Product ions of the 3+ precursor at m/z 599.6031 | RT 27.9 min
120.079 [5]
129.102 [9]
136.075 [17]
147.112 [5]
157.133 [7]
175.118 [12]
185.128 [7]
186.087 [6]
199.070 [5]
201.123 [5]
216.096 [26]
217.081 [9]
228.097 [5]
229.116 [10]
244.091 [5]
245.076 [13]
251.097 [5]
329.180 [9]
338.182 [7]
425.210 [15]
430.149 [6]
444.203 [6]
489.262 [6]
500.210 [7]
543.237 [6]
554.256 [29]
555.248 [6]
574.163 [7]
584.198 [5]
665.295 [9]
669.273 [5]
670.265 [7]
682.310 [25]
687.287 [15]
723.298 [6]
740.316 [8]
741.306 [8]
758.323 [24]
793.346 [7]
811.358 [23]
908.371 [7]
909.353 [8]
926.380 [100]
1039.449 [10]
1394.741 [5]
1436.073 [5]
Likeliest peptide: SQLDENAIDEQESYR
Match confidence: 99%
Modifications: none; Formula: C73H113N21O32; Backbone bonds with an ion: 12 of 14; Protein match: Condensin complex subunit dpy-26 (dpy-26, G5EGE9); Neutral mass: 1795.787 Da
Ions assigned: 926.38 [y7], 554.26 [y4], 216.10 [b2], 682.31 [y5], 758.32 [b7], 811.36 [y6], 136.08 [imm. Y], 687.29 [b6], 425.21 [y3], 245.08 [int(DE)], 175.12 [y1], 1039.45 [y8], 229.12 [int(LD)], 217.08 [int(ES)], 665.30 [y5-NH3], 329.18 [b3], 741.31 [b7-NH3], 909.35 [y7-NH3], 740.32 [b7-H2O], 670.27 [b6-NH3], 157.13 [int(AI-CO)], 793.35 [y6-H2O], 338.18 [y2], 908.37 [y7-H2O], 185.13 [int(AI)], 555.25 [b5-H2O], 444.20 [b4], 186.09 [int(NA)], 669.27 [b6-H2O], 201.12 [int(LD-CO)], 244.09 [int(EN)], 199.07 [b2-NH3]

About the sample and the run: The sample originates from Caenorhabditis elegans. Recorded for this sample: material: embryos; treatment: heat stress (26 °C); extract: GFP-Trap immunoprecipitation. Digestion protease: trypsin. MS2 spectra: HCD, acquired on Orbitrap Exploris 480.